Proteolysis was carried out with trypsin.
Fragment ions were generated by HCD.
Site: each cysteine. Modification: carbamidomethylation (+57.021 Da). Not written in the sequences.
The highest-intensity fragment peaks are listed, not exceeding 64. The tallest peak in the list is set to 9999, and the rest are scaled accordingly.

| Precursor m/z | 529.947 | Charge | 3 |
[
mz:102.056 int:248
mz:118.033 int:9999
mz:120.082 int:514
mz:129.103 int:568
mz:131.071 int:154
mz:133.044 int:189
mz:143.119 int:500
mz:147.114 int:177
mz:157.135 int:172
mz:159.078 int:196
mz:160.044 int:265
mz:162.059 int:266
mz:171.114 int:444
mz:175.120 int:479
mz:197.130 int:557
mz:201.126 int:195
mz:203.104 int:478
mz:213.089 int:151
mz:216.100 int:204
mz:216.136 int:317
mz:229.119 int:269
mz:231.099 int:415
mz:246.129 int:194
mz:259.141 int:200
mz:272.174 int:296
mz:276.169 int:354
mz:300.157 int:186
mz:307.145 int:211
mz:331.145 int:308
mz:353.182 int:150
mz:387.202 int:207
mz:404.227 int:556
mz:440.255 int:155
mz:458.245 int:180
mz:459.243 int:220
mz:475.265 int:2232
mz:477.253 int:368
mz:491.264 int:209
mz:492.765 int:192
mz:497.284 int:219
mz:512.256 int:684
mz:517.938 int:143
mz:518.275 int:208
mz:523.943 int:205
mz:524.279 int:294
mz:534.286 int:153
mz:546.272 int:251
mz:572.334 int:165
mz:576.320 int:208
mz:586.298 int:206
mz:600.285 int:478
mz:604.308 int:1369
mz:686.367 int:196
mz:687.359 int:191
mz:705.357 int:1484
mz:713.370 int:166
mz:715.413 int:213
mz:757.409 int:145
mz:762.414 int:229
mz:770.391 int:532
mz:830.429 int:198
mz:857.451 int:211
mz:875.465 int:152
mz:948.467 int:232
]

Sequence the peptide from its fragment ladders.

For the precursor at m/z 529.947 in charge state 3+, the neutral mass is 1586.819 Da.

From the C-terminus, the y series, with water plus one proton (19.018) as its origin:
y1 175.120: +156.102 = R
y2 276.169: +101.049 = T
y3 404.227: +128.058 = Q
y4 475.265: +71.038 = A
y5 604.308: +129.043 = E
y6 705.357: +101.049 = T
y8 875.465: +170.108 = tentatively A + V, or G + L/I, order unknown
The last y ion falls 712.36 short of MH+, which corresponds to a gap, left open

b-ion series, N-terminus onward, starting at 1.007 (a proton):
b(n) 440.255: +439.248 = a gap, left open
b(n) 600.285: +160.030 = C(+57.02)
b(n) 713.370: +113.085 = L/I
b(n) 770.391: +57.021 = G

b 770.391 plus y 705.357 differs from the neutral mass plus two protons by 113.09 = L/I

Sequence with mass gaps: [gap 439.248]CLGLTEAQTR. Mass does not tell L from I, so L stands for either.

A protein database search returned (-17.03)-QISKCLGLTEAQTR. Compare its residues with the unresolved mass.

(-17.03)-QISK weighs 439.243, for the gap of 439.248.
Calculated mass 1586.809 Da; observed 1586.819 Da.

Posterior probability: 0.99
Fragment ions: immonium E (102.056); immonium C(cam) (133.044); y(1) (175.120); a(2) (197.130); y(2)-NH3 (259.141); y(2) (276.169); CLG internal (331.145); y(6)(2+) (353.182); y(3)-NH3 (387.202); y(3) (404.227); b(4) (440.255); KCLG internal (459.243); y(4) (475.265); b(9)(2+) (492.765); parent-H2O(3+) (523.943); parent-H2O(3+) iso1 (524.279); y(5)-H2O (586.298); b(5) (600.285); y(5) (604.308); y(6) (705.357); b(6) (713.370); b(7) (770.391); y(8)-H2O (857.451); y(8) (875.465)